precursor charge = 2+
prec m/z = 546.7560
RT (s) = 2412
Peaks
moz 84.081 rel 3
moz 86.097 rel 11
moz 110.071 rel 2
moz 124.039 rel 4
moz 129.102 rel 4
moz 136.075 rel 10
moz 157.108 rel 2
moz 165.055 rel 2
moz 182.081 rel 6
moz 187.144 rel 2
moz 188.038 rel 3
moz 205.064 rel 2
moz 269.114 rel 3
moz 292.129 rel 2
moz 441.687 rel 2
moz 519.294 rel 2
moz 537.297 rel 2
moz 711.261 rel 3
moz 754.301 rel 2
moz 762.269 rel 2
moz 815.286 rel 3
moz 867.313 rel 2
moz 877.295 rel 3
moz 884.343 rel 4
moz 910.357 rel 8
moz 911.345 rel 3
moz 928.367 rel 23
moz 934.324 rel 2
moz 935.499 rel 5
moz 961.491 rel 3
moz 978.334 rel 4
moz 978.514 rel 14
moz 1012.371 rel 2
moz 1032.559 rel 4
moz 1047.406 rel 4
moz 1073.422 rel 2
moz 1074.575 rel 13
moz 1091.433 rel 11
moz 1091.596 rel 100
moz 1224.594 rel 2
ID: GM[Oxidation]YQKVTSY (90%)
Modifications: oxidation on M2 | Molecular formula: C48H73N11O16S | Theoretical neutral mass: 1091.4957 Da | Bonds covered: 3 of 8 | Residues whose order the peaks leave open: G1-M2, Y3-T7
Assignments:
mz,ion
182.081,y(1)
269.114,y(2)
205.064,b(2)
84.081,immonium K-17
136.075,immonium Y

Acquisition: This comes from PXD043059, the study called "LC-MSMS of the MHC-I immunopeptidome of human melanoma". The material is from Homo sapiens. No enzymatic digestion preceded the measurement of these peptides. Acquisition instrument: orbitrap.